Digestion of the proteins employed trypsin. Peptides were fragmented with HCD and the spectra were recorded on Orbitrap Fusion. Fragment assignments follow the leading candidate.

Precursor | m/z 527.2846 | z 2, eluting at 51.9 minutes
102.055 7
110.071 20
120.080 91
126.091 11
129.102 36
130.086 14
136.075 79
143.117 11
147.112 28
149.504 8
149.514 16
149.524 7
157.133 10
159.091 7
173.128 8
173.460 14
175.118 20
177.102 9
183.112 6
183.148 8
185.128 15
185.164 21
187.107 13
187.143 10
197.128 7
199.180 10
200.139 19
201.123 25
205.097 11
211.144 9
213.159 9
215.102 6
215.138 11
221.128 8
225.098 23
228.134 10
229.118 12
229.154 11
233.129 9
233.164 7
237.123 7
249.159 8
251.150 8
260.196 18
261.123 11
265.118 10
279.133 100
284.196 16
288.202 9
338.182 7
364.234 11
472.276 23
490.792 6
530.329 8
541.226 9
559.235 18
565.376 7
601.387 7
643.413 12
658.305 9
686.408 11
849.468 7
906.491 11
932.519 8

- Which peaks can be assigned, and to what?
  y_1 at 147.112 | y_2 at 260.196 | y_4 at 472.276 | y_6 at 686.408 | y_7 at 849.468 | y_8 at 906.491 | b_2 at 205.097 | y_1-H2O at 129.102 | y_1-NH3 at 130.086 | a_2 at 177.102 | immonium F at 120.080 | immonium Y at 136.075

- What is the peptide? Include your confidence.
  FGYTLPDLK
Match confidence: near certain, 99%

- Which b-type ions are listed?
  b2.

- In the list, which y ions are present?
  y1, y2, y4, y6, y7 and y8.

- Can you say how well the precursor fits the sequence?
  Error +0.4 ppm vs. calculated m/z 527.2844.

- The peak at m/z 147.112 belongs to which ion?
  The peak at m/z 147.112 comes from y_1, that is, the last residue (K), charge 1+.